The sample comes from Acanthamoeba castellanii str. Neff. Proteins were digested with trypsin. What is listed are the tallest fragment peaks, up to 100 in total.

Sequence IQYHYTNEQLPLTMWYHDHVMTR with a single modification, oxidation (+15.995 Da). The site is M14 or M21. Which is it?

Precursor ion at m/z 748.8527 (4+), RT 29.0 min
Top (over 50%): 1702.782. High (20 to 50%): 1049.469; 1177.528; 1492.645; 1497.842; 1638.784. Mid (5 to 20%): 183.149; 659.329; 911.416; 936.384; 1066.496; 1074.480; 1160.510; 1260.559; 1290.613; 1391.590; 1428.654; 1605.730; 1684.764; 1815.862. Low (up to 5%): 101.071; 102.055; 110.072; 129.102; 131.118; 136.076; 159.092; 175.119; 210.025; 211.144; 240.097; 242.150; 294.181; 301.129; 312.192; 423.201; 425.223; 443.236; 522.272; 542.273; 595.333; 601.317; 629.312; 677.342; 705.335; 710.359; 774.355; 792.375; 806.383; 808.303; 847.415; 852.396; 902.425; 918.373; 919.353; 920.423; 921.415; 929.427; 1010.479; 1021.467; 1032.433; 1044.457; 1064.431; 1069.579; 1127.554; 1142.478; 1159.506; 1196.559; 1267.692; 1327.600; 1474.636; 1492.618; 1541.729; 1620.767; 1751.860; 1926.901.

With the modification on M21 there is a fit to y7 at 911.416, y8 at 1074.480 and y9 at 1260.559; with it on M14 there is not. The modification is on M21: IQYHYTNEQLPLTMWYHDHVM(+15.99)TR.

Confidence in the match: 0.99
Assignments: 1702.782 [y13], 1638.784 [y13-CH4SO], 1177.528 [b9], 1492.645 [y11], 1049.469 [b8], 1684.764 [y13-H2O], 1605.730 [y12], 1428.654 [y11-CH4SO], 1260.559 [y9], 911.416 [y7], 1391.590 [y10], 1290.613 [b10], 1074.480 [y8], 1815.862 [y14], 183.149 [int LP-CO], 659.329 [y5], 1160.510 [b9-NH3], 1196.559 [y9-CH4SO], 774.355 [y6], 920.423 [b7], 1010.479 [y8-CH4SO], 312.192 [int PLT], 705.335 [b5], 847.415 [y7-CH4SO], 1751.860 [y14-CH4SO], 1327.600 [y10-CH4SO], 211.144 [int LP], 242.150 [b2], 1021.467 [a8], 1541.729 [y12-CH4SO], 806.383 [b6], 595.333 [y5-CH4SO], 1032.433 [b8-NH3], 101.071 [immonium Q], 542.273 [b4], 1474.636 [y11-H2O], 443.236 [int PLTM], 110.072 [immonium H], 629.312 [int PLTMW], 294.181 [int PLT-H2O], 423.201 [y3], 710.359 [y6-CH4SO], 102.055 [immonium E], 1926.901 [y15-NH3], 301.129 [int YH], 136.076 [immonium Y], 175.119 [y1], 159.092 [immonium W], 792.375 [int PLTMWY], 677.342 [a5], 522.272 [y4], 1159.506 [b9-H2O]